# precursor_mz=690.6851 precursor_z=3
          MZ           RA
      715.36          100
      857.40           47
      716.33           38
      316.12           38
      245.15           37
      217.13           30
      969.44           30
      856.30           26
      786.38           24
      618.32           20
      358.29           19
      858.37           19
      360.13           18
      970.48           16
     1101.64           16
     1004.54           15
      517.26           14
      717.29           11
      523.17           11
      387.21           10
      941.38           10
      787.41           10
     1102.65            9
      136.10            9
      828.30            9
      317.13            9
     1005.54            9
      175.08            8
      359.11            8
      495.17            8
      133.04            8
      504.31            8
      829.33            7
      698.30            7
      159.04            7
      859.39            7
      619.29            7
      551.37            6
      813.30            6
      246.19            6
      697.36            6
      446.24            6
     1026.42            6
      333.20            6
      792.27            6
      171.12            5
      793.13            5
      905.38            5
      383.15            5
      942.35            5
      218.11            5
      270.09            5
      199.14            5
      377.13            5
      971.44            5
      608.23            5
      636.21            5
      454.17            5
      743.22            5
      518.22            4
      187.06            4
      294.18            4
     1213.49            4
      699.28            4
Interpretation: LPM(+15.99)DYYGIPFAAPTALASR - 0.99
Precursor error: +2.1 ppm
Source protein: Ubiquitin-associated protein 2 (Ubap2, Q91VX2)
Position in protein: 849-867
Explained peaks: immonium Y 136.10; y1 175.08; y2-NH3 245.15; y3-NH3 316.12; y3 333.20; y7^2+ or b3 358.29; y4 446.24; y5 517.26; y5 13C 518.22; y11^2+ 551.37; y6 618.32; y6 13C 619.29; b5 636.21; y7-H2O 697.36; y7 715.36; y7 13C 716.33; y8 786.38; y8 13C 787.41; a7 828.30; b7 856.30; y9 857.40; y9 13C 858.37; a8 941.38; b8 969.44; b8 13C 970.48; y10 1004.54; y10 13C 1005.54; y11 1101.64; y11 13C 1102.65; b10 1213.49

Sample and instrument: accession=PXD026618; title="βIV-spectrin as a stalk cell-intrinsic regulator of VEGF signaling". Taxonomy: Mus musculus. Sample conditions: material: endothelial cells. The mass spectrometer was Orbitrap Fusion Lumos. Expect fragment mass errors of up to 0.5 m/z.